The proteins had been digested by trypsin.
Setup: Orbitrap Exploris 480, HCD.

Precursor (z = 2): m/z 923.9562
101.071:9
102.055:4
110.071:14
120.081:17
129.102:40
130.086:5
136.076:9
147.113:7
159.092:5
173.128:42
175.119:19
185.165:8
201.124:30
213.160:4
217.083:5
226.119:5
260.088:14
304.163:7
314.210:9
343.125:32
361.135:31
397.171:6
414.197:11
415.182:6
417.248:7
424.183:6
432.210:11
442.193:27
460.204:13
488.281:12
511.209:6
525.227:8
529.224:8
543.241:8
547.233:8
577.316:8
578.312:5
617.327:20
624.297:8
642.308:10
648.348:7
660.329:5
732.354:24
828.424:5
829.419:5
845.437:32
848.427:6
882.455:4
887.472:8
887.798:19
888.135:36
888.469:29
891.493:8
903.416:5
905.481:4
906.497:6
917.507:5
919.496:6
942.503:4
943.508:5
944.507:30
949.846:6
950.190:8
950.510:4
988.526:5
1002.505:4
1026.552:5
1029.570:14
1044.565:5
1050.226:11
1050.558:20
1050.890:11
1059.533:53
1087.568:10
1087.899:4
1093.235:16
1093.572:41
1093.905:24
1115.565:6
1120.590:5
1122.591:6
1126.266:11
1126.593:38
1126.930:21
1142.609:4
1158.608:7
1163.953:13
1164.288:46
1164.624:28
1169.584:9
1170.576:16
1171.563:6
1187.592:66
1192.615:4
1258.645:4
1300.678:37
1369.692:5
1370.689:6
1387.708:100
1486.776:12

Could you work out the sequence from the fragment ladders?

The precursor appears at m/z 923.9562 with charge 2+; its neutral mass is 1845.898 Da.

y ions: C-terminus first, starting mass water plus a proton (19.018):
y1 175.119: +156.101 = R
y2 304.163: +129.044 = E
y3 417.248: +113.085 = L/I
y4 488.281: +71.033 = A
y5 617.327: +129.046 = E
y6 732.354: +115.027 = D
y7 845.437: +113.083 = L/I
y8 944.507: +99.070 = V
y9 1059.533: +115.026 = D
y10 1187.592: +128.059 = Q
y11 1300.678: +113.086 = L/I
y12 1387.708: +87.030 = S
y13 1486.776: +99.068 = V
The gap from the last y ion to the whole peptide (MH+) is 360.13, which corresponds to a gap, left open

b ions read from the N-terminal end; the starting point is a proton (1.007):
b? 260.088: +259.081 = a mass that would fit M + Q
b? 361.135: +101.047 = T
b? 460.204: +99.069 = V
b? 547.233: +87.029 = S
b? 903.416: +356.183 = a gap, left open
b? 1115.565: +212.149 = a mass that would fit L/I + V

From these steps alone: (259.081 Da)TVSLQDVLDEALER. L = Leu or Ile.

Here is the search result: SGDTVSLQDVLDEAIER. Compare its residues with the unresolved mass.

- SGD: calculated 259.080, observed 259.081
Its calculated mass is 1845.896 Da, and the precursor gives 1845.898.

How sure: secure, 99%
Peak identities: 175.119: y1 | 304.163: y2 | 417.248: y3 | 488.281: y4 | 617.327: y5 | 732.354: y6 | 845.437: y7 | 944.507: y8 | 1059.533: y9 | 1187.592: y10 | 1300.678: y11 | 1387.708: y12 | 1486.776: y13 | 260.088: b3 | 361.135: b4 | 460.204: b5 | 547.233: b6 | 903.416: b9 | 1115.565: b11 | 1169.584: y10-H2O | 1170.576: y10-NH3 | 1369.692: y12-H2O | 1370.689: y12-NH3 | 343.125: b4-H2O | 442.193: b5-H2O | 529.224: b6-H2O | 642.308: b7-H2O | 432.210: a5 | 1087.568: a11 | 173.128: int. TV-CO | 185.165: int. VL-CO | 201.124: int. TV | 213.160: int. VL | 217.083: int. DT | 101.071: imm Q | 102.055: imm E